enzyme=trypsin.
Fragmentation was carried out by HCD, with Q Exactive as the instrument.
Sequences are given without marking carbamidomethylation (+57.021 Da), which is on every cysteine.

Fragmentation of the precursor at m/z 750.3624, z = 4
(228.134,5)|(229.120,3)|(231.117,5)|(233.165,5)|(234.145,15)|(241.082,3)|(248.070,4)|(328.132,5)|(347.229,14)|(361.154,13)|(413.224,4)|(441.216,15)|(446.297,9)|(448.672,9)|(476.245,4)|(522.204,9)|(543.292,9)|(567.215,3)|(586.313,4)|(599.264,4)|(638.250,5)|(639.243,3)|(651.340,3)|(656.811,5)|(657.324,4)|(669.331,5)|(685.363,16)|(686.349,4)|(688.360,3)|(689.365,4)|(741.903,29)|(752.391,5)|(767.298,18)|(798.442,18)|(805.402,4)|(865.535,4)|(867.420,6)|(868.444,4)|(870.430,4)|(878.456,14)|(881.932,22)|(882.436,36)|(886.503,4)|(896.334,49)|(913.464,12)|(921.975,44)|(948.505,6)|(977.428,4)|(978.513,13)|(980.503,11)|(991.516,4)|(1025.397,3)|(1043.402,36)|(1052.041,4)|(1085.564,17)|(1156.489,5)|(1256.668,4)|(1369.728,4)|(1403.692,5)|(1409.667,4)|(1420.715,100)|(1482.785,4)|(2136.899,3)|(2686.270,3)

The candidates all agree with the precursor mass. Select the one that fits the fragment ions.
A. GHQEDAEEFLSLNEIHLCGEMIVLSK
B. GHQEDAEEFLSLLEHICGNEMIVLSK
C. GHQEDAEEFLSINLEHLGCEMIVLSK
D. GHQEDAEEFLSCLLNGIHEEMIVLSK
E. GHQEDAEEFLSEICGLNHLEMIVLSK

Candidate D.

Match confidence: confident, 99%
Peak labels:
mz,ion
228.134,internal LN
234.145,y2
248.070,internal SC
347.229,y3
361.154,internal LSC
446.297,y4
448.672,b8^2+
522.204,b9^2+
543.292,y9^2+
567.215,b5
638.250,b6
685.363,y12^2+
741.903,y13^2+
767.298,b7
798.442,y14^2+
878.456,y15^2+
896.334,b8
913.464,y16-NH3^2+
921.975,y16^2+
948.505,y8
978.513,y17^2+
1025.397,b9-H2O
1043.402,b9
1052.041,y18^2+
1085.564,y9
1156.489,b10
1369.728,y12
1482.785,y13